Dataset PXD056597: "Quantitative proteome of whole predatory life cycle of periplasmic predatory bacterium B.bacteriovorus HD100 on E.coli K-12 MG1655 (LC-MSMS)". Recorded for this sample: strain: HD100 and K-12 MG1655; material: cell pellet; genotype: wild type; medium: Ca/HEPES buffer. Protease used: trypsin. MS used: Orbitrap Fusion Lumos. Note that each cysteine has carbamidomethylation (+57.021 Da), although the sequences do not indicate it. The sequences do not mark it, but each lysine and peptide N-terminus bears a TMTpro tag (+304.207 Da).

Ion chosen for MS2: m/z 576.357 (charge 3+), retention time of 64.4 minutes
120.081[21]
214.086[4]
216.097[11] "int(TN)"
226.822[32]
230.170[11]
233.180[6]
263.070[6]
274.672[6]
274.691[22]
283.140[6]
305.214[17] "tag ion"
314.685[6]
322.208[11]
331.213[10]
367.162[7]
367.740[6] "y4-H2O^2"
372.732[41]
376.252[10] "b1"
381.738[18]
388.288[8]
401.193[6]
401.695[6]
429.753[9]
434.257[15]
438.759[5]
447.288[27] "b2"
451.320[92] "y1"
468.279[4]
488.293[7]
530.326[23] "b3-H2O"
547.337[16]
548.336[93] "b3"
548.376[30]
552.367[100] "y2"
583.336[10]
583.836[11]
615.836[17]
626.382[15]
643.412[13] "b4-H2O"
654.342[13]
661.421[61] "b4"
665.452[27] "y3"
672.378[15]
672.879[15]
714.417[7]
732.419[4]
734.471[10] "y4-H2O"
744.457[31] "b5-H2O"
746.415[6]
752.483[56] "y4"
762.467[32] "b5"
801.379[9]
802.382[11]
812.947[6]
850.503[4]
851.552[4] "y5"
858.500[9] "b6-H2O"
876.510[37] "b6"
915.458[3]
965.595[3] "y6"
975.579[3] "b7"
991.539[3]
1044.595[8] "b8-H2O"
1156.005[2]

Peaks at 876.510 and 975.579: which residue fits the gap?
It works out to 99.069, which fits valine (V) (residue mass 99.068).

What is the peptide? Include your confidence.
AATITNVSLTK
P(correct): 99%
Other contenders: none

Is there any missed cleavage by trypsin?
Zero missed sites.

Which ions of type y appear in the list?
y1, y2, y3, y4, y5 and y6.

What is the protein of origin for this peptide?
Fibrinogen C-terminal domain-containing protein (Bd2581, Q6MK33), residues 70 to 80.

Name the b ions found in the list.
b1, b2, b3, b4, b5, b6 and b7.